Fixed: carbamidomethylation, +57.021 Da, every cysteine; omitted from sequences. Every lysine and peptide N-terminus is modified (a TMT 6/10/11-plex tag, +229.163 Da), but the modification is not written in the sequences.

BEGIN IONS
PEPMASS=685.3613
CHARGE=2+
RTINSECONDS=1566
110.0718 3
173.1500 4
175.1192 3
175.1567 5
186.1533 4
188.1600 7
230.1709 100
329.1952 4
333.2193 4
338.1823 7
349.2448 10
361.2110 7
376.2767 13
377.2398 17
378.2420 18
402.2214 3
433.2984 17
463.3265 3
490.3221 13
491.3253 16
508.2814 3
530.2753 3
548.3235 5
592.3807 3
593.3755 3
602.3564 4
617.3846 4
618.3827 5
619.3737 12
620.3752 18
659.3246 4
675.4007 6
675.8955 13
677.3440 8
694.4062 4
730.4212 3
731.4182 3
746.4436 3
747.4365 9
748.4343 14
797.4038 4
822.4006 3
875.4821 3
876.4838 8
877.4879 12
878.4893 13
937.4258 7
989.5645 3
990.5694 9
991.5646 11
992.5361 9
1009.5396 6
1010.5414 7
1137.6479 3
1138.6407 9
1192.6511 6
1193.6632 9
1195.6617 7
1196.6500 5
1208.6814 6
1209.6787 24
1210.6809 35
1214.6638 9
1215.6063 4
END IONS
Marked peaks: intact tag = 230.1709, a1 = 333.2193, b1 = 361.2110, y1 = 376.2767, y2 = 433.2984, b2 = 508.2814, y3 = 548.3235, b5 = 822.4006, b6 = 937.4258
Candidate sequences:
#1 MFNAEN[+0.9840]GK (prob. 65%)

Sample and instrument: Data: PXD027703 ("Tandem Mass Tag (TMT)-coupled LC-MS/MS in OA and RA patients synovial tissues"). Organism(s): Homo sapiens. Recorded for this sample: run type: fraction series; material: synovial tissue; mixed groups: rheumatoid arthritis pools and osteoarthritis pools; extract: high pH reversed-phase peptide fraction. The digestion used trypsin. The instrument was Q Exactive, and the fragmentation method was HCD.